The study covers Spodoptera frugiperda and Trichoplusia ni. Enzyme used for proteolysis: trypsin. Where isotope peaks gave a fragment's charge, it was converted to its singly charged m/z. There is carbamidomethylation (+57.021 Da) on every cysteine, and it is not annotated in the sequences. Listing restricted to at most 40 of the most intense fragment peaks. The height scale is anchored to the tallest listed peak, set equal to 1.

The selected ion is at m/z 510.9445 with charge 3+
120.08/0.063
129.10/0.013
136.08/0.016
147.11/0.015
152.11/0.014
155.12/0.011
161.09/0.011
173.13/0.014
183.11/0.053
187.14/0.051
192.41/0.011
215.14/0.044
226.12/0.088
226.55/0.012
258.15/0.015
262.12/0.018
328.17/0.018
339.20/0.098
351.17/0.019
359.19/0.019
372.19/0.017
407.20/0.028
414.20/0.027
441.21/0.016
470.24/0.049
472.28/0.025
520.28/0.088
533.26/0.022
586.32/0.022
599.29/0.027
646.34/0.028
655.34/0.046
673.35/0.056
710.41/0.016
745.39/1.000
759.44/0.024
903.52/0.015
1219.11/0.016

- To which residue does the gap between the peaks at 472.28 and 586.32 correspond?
  A gap of 114.04 fits asparagine (N), residue mass 114.04.

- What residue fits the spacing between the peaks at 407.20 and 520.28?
  The peaks are 113.08 apart, matching leucine or isoleucine (L/I) with residue mass 113.08.

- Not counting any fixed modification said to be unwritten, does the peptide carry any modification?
  No.

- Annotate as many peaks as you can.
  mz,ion
147.11,y1
407.20,y3
520.28,y4
745.39,y6
215.14,b2
472.28,b5
586.32,b6
673.35,b7
129.10,y1-H2O
258.15,y2-H2O
655.34,b7-H2O
187.14,a2
226.12,internal PQ
339.20,internal LPQ
359.19,internal TSAV
372.19,internal SAVN
470.24,internal PQLM
599.29,internal PQLME

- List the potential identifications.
  LTSAVNSLPQLMEK
How sure: secure

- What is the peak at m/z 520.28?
  At m/z 520.28: y4, corresponding to the last 4 residues (LMEK), charge 1+.

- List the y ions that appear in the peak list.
  y1, y3, y4 and y6.